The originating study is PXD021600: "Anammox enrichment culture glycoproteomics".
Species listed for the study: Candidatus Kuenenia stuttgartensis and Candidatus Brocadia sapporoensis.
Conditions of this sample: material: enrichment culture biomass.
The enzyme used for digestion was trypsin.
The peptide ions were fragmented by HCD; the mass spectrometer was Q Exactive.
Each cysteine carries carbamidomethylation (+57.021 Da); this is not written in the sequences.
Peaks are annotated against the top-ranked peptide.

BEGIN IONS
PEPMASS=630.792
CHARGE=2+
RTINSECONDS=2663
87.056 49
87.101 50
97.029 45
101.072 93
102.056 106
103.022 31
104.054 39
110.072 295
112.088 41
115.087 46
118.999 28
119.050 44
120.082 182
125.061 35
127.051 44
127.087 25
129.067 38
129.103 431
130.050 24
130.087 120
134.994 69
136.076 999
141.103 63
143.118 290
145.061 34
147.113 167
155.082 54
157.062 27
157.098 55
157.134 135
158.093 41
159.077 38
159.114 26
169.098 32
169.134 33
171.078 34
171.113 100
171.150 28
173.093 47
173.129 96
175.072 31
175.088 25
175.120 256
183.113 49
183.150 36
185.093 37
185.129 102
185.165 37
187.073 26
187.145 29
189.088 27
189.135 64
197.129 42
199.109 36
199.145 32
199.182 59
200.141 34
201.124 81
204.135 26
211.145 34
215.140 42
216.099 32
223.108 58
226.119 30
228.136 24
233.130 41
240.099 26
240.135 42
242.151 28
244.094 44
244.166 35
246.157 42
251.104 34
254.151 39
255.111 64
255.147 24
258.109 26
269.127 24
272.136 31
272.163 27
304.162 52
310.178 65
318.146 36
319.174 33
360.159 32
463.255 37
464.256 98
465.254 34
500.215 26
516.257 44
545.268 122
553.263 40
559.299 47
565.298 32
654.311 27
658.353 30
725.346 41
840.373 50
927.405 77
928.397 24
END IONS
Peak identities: 136.076 -> Imm-Y, 129.103 -> y1-H2O, 143.118 -> a2, 147.113 -> y1, 130.087 -> y1-NH3, 102.056 -> Imm-E, 171.113 -> b2, 927.405 -> y8, 310.178 -> y2, 840.373 -> y7, 87.056 -> Imm-N, 725.346 -> y6, 553.263 -> y4, 654.311 -> y5
Likeliest peptide: GLYSDATNEYK
Confidence: 0.99
Could also be: -
Mods: none | Source protein: Uncharacterized protein (KsCSTR_02780, Q1PY49) | Precursor neutral mass: 1259.569 Da